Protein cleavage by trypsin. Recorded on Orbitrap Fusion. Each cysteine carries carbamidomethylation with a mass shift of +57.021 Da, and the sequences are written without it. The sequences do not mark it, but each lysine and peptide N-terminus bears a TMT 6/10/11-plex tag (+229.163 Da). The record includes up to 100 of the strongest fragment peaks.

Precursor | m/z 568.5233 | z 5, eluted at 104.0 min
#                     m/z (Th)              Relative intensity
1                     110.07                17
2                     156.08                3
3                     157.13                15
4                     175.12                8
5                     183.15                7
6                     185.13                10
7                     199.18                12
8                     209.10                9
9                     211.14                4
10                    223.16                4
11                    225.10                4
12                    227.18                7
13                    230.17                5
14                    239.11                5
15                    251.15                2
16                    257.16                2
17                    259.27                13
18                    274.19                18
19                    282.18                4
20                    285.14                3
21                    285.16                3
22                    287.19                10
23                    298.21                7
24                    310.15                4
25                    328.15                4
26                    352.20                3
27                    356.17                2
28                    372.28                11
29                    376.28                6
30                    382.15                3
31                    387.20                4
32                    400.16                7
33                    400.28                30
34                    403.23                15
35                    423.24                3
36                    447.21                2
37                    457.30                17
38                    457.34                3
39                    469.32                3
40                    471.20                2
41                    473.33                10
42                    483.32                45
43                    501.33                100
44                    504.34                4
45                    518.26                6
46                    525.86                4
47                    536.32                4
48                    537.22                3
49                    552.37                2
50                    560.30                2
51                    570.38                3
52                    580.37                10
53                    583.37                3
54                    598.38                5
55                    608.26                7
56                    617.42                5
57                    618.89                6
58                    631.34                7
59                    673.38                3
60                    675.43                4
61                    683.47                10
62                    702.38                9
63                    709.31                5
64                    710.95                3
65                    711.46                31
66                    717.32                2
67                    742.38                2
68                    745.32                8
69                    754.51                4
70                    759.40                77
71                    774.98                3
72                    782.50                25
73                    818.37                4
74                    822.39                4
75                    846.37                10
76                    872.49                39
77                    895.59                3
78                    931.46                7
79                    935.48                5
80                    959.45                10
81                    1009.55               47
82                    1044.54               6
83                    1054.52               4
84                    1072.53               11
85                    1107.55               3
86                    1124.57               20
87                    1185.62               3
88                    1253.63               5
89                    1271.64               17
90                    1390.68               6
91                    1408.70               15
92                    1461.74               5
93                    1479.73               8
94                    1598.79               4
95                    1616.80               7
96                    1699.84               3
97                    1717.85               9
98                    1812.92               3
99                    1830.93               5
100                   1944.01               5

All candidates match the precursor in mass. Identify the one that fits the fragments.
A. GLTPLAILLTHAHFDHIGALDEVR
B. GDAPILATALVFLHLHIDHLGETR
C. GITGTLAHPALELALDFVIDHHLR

Option A.

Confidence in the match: 0.99
Identified fragments:
110.07: immonium H
157.13: int. LA-CO
175.12: y1
183.15: int. PL-CO
185.13: int. LA
199.18: int. IL-CO
209.10: int. HA
211.14: int. PL
223.16: int. HI-CO
227.18: int. IL
230.17: intact tag
239.11: int. TH
251.15: int. HI
257.16: y2-NH3
274.19: y2
282.18: int. PLA
285.14: int. HF
287.19: b1
298.21: int. LAI
310.15: int. THA
352.20: int. LTH
356.17: int. AHF
372.28: a2
400.16: int. HFD
400.28: b2
403.23: y3
423.24: int. LTHA
447.21: int. THAH
471.20: int. AHFD
473.33: a3
483.32: b3-H2O
501.33: b3
518.26: y4
537.22: int. HFDH
570.38: a4
580.37: b4-H2O
598.38: b4
631.34: y5
683.47: a5
702.38: y6
711.46: b5
742.38: y7-NH3
754.51: a6
759.40: y7
782.50: b6
872.49: y8
895.59: b7
1009.55: y9
1107.55: y10-NH3
1124.57: y10
1253.63: y11-H2O
1271.64: y11
1408.70: y12
1461.74: y13-H2O
1479.73: y13
1598.79: y14-H2O
1616.80: y14
1699.84: y15-H2O
1717.85: y15
1812.92: y16-H2O
1830.93: y16
1944.01: y17